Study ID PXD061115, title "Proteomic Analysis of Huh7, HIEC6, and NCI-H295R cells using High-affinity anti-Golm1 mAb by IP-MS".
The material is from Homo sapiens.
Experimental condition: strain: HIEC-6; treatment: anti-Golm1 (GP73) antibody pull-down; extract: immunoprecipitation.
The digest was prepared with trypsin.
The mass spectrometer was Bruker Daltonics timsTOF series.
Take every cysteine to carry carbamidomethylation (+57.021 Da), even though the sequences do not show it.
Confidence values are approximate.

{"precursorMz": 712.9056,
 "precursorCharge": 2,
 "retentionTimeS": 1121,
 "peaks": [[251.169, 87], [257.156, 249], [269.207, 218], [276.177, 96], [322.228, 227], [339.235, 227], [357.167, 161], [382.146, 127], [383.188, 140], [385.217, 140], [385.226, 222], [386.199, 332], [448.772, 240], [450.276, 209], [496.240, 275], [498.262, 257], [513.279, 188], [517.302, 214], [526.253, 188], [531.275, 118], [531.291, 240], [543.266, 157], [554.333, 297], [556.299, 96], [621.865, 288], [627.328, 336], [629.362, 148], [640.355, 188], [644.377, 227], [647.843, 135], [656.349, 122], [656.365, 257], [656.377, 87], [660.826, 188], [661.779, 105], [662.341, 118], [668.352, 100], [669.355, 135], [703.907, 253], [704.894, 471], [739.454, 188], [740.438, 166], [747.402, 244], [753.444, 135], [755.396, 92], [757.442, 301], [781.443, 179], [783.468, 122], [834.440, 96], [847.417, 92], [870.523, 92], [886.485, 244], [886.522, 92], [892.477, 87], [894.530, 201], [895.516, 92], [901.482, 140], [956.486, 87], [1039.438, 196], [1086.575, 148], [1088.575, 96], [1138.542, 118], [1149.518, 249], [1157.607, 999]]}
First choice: (+26)-LKAEAELLQQQK (0.85)
Modifications: an acetaldehyde adduct on the N-terminus; Precursor mass error: -4.8 ppm; Intensity explained: 36%; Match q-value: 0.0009; Organism: Homo sapiens
Identified fragments: 251.169 [b2-NH3], 339.235 [b3], 385.217 [y3-H2O], 386.199 [y3-NH3], 450.276 [b4-H2O], 498.262 [internal LQQQ], 531.291 [y4], 644.377 [y5], 668.352 [b6], 703.907 [p-H2O²⁺], 740.438 [y6-NH3], 753.444 [a7], 757.442 [y6], 781.443 [b7], 886.485 [y7], 894.530 [b8], 1086.575 [y9], 1157.607 [y10]